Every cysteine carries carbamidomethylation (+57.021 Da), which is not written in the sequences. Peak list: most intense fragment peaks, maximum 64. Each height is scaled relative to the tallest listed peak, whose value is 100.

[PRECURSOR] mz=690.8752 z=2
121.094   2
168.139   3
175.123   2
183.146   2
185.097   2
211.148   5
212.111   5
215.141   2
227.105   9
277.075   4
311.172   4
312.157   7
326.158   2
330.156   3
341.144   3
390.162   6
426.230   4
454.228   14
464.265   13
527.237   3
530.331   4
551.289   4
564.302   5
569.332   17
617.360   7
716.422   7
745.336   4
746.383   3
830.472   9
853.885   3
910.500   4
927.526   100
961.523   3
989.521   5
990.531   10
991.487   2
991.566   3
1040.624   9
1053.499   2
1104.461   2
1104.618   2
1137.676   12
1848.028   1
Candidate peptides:
  GGEPLPNVSELIR [50%]
  GGEPLPNVSELLR [50%]
Neutral mass: 1379.736 Da
Interpreted peaks under the best match: [(927.53, "y8"), (569.33, "y10++"), (454.23, "b5"), (464.27, "y8++"), (1137.68, "y10"), (830.47, "y7"), (1040.62, "y9"), (716.42, "y6"), (617.36, "y5"), (530.33, "y4"), (311.17, "internal-PNV"), (426.23, "a5"), (551.29, "b6"), (910.50, "y8-NH3"), (746.38, "b8-H2O"), (341.14, "b4")]

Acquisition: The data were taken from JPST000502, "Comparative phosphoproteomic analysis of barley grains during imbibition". Sample conditions: organism: Hordeum vulgare; strain: Golden Promise; material: embryo; extract: phosphopeptide enrichment (HAMMOC, titania). Enzyme used for proteolysis: trypsin. What were the spectra measured on? TripleTOF 5600.